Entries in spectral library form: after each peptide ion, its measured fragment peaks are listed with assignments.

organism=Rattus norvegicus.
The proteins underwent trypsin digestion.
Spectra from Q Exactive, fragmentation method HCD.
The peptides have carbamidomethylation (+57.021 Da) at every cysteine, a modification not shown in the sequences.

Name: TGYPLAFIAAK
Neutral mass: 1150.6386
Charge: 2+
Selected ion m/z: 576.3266
mz, intensity, Ion
147.113, 21, y_1
155.082, 10, 
156.077, 15, 
157.134, 10, 
158.093, 8, 
159.076, 25, b_2
159.092, 24, 
175.119, 29, 
183.150, 44, 
185.129, 8, 
185.165, 8, 
199.108, 39, 
201.125, 10, y_2-NH3
211.144, 28, 
212.554, 9, 
212.575, 7, 
218.150, 9, y_2
226.119, 12, 
227.103, 57, 
235.083, 15, 
235.144, 14, 
239.116, 10, 
242.150, 12, 
252.109, 54, 
259.140, 12, 
275.126, 11, 
276.167, 10, 
277.117, 7, 
282.182, 30, int. PLA
285.102, 11, 
289.188, 16, y_3
300.795, 9, 
322.141, 12, b_3
326.171, 15, 
332.196, 10, int. LAF
365.194, 36, 
375.236, 18, 
395.204, 7, 
401.256, 15, 
402.269, 13, y_4
415.763, 23, y_8(2+)
429.250, 35, int. PLAF
436.232, 11, 
479.264, 10, 
542.334, 18, int. PLAFI
549.337, 16, y_5
551.258, 27, 
561.315, 41, 
571.323, 10, 
613.369, 12, int. PLAFIA
620.378, 49, y_6
632.351, 57, 
670.331, 9, 
698.323, 33, 
699.336, 11, 
717.278, 13, 
731.420, 56, 
733.459, 31, y_7
738.294, 10, 
769.364, 43, 
830.513, 100, y_8
860.453, 35, 
957.510, 46, 
995.450, 8, 
//
P(correct): 99%